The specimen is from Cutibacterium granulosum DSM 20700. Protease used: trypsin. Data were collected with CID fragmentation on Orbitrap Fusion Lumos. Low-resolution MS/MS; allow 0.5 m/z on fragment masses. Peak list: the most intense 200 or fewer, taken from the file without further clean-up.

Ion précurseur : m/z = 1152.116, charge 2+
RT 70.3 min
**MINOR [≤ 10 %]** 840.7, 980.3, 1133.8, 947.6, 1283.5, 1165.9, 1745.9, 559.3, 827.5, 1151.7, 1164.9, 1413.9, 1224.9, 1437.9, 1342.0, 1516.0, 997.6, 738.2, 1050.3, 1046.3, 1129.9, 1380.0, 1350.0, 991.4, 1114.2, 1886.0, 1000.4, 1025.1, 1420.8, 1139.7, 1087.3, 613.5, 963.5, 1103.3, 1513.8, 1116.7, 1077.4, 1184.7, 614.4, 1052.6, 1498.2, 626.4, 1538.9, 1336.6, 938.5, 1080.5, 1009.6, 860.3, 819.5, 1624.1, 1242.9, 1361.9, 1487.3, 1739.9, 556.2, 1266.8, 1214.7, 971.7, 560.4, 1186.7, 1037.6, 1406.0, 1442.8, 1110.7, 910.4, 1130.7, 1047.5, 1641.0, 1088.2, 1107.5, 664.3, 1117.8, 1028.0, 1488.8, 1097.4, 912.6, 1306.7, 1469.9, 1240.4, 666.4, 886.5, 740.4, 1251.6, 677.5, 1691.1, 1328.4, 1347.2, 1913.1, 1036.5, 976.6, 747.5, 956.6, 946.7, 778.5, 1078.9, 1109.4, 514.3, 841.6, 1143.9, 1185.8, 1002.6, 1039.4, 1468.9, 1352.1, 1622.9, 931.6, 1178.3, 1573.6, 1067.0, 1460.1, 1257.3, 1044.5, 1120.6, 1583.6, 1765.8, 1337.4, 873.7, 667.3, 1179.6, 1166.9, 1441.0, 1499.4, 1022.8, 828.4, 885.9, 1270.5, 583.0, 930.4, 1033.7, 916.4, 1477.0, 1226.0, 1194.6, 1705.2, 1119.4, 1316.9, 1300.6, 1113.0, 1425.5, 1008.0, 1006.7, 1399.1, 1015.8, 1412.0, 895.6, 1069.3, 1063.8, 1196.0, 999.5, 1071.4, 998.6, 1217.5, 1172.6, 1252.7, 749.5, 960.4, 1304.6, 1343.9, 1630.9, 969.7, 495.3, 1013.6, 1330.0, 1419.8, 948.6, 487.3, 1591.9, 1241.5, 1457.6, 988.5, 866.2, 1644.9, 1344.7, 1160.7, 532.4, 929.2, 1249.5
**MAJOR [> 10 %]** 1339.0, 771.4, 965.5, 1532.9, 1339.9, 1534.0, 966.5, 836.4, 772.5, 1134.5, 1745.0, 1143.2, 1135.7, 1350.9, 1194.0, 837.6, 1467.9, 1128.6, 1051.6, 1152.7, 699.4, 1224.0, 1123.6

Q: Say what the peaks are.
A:
mz,ion
836.4,y8
965.5,y9
1306.7,y12
1419.8,y13
1532.9,y14
1745.0,y16
559.3,b5
771.4,b7
1110.7,b10
1224.0,b11
1339.0,b12
1467.9,b13
1538.9,b14
1913.1,b18
947.6,y9-H2O
1622.9,b15-NH3
1143.2,prec-H2O++
772.5,b7 isotope
966.5,y9 isotope
1224.9,b11 isotope
1339.9,b12 isotope
1468.9,b13 isotope
1534.0,y14 isotope
1745.9,y16 isotope

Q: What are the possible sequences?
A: AFLARPDLLILDEATSSVDTR - 0.99